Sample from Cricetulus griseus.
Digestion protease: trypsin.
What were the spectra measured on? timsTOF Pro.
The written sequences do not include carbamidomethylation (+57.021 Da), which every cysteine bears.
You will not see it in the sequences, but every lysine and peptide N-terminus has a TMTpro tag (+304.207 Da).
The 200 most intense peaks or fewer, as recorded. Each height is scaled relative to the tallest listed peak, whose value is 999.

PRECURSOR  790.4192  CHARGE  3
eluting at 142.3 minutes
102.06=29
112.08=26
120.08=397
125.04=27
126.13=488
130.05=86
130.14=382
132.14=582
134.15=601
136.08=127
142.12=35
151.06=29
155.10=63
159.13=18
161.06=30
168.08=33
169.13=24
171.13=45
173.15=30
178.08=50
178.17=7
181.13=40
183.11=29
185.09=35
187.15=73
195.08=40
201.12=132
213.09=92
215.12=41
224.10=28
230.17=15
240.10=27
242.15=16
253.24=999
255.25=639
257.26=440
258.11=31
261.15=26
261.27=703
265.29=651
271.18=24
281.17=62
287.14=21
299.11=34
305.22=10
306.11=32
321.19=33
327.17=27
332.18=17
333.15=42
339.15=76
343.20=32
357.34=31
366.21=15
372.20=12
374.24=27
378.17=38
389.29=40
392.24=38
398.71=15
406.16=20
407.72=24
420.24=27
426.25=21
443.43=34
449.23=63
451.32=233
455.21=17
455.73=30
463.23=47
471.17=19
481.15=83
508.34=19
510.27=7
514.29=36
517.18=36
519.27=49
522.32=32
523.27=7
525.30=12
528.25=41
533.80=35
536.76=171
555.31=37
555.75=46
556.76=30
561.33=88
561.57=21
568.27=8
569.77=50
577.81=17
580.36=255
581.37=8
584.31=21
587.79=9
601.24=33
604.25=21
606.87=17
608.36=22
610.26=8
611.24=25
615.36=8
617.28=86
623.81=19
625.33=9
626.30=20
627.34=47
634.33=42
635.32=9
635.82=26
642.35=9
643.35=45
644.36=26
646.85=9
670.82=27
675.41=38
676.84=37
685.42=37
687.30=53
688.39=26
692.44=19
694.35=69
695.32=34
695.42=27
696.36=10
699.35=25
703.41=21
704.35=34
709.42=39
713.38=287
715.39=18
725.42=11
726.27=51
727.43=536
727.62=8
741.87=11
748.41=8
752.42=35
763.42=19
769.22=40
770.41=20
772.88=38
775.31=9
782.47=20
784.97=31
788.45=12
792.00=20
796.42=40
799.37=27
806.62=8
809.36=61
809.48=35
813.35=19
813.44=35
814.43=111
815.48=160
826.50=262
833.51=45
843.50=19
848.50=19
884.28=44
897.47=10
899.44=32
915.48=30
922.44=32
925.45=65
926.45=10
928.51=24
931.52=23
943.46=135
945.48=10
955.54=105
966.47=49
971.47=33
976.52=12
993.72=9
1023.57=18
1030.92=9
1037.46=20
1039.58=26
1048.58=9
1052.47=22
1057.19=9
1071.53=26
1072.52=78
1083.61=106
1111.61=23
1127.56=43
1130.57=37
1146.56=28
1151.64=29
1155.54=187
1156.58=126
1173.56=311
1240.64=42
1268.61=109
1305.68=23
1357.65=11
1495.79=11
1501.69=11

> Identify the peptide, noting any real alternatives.
SYSATEETLQEVFEK
Posterior probability: 99%
Not ruled out: nothing close

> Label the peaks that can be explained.
120.08 [immonium F]; 126.13 [reporter]; 130.14 [reporter]; 132.14 [reporter]; 134.15 [reporter]; 136.08 [immonium Y]; 343.20 [int(TLQ)]; 392.24 [b1+]; 451.32 [y1+]; 533.80 [y6-NH3++]; 555.31 [b2+]; 580.36 [y2+]; 581.37 [y2+ iso1]; 642.35 [b3+]; 709.42 [y3-H2O+]; 713.38 [b4+]; 727.43 [y3+]; 796.42 [b5-H2O+]; 809.48 [y4-NH3+]; 814.43 [b5+]; 826.50 [y4+]; 899.44 [y13-NH3++]; 915.48 [a6+]; 925.45 [b6-H2O+]; 926.45 [b6-H2O+ iso1]; 943.46 [b6+]; 955.54 [y5+]; 1072.52 [b7+]; 1083.61 [y6+]; 1155.54 [b8-H2O+]; 1173.56 [b8+]; 1268.61 [b9-H2O+]

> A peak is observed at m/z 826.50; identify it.
At m/z 826.50: y4+, corresponding to the last 4 residues (VFEK), charge 1+.

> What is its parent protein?
Nucleolin (Ncl, A0A8C2QPD9), residues 495 to 509.

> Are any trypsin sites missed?
Zero missed sites.